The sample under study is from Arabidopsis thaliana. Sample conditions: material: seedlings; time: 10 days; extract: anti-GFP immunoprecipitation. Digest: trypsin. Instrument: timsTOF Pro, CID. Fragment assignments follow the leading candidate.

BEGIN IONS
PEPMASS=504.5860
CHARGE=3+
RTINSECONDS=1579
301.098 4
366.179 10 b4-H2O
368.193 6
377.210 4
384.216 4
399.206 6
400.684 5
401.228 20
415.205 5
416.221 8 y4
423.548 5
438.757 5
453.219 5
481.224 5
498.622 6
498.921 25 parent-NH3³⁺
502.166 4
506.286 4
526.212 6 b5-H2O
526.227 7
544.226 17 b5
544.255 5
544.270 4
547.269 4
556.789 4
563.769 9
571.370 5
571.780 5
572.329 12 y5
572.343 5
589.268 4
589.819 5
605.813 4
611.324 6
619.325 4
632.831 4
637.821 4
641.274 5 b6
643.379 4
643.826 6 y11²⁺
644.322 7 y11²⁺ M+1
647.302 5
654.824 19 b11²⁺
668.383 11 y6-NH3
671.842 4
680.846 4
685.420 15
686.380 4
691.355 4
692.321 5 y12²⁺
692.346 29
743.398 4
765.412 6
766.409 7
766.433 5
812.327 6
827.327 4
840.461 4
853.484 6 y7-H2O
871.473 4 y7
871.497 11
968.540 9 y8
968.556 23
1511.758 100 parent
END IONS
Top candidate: KN[Ammonia-loss]GTC[Carbamidomethyl]PWLRPDGK (75%)
Observed mass: 1510.736 Da